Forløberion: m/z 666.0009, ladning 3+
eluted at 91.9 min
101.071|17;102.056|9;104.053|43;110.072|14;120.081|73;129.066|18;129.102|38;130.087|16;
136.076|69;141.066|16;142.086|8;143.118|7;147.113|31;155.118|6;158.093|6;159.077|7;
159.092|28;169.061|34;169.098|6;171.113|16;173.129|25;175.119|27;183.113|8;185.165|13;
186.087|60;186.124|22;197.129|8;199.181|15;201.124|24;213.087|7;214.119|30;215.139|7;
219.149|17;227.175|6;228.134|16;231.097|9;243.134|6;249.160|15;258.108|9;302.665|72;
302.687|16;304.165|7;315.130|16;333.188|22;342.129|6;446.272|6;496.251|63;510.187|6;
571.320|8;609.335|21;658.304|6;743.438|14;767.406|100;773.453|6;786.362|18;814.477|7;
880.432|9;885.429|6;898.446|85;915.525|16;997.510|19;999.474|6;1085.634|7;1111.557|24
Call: GQETELGAVNVMTGIYTGR (99%)
PTMs: none
Intensity explained: 61%
Cleavages seen: 12 of 18
Order not fixed by the main ion series: G1-Q2, T4-L6, G7-A8, T13-G14, T17-G18
Fragment annotation:
101.071|17 "imm Q";102.056|9 "imm E";104.053|43 "imm M";110.072|14 "n/a";120.081|73 "n/a";129.066|18 "GA internal";129.102|38 "n/a";130.087|16 "n/a";
136.076|69 "imm Y";141.066|16 "TG-H2O internal";142.086|8 "n/a";143.118|7 "LG-CO internal";147.113|31 "n/a";155.118|6 "n/a";158.093|6 "a2";159.077|7 "TG internal";
159.092|28 "n/a";169.061|34 "b2-NH3";169.098|6 "n/a";171.113|16 "LG internal";173.129|25 "n/a";175.119|27 "y1";183.113|8 "n/a";185.165|13 "n/a";
186.087|60 "b2";186.124|22 "VN-CO internal";197.129|8 "n/a";199.181|15 "n/a";201.124|24 "n/a";213.087|7 "ET-H2O internal";214.119|30 "VN internal";215.139|7 "EL-CO internal";
219.149|17 "n/a";227.175|6 "n/a";228.134|16 "GAV internal";231.097|9 "ET internal";243.134|6 "EL internal";249.160|15 "n/a";258.108|9 "QE internal";302.665|72 "n/a";
302.687|16 "n/a";304.165|7 "n/a";315.130|16 "b3";333.188|22 "y3";342.129|6 "n/a";446.272|6 "n/a";496.251|63 "y4";510.187|6 "n/a";
571.320|8 "n/a";609.335|21 "y5";658.304|6 "b6";743.438|14 "n/a";767.406|100 "y7";773.453|6 "n/a";786.362|18 "b8";814.477|7 "n/a";
880.432|9 "y8-H2O";885.429|6 "b9";898.446|85 "y8";915.525|16 "n/a";997.510|19 "y9";999.474|6 "b10";1085.634|7 "n/a";1111.557|24 "y10"

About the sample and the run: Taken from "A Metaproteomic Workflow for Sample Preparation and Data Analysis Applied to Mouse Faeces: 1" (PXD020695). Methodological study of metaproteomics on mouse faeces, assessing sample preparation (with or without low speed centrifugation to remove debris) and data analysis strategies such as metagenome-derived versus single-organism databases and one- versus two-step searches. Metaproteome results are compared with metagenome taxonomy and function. Sample conditions: organism: mouse gut metagenome; material: faeces. Cleavage enzyme: trypsin. Which instrument and fragmentation? Q Exactive HF and HCD.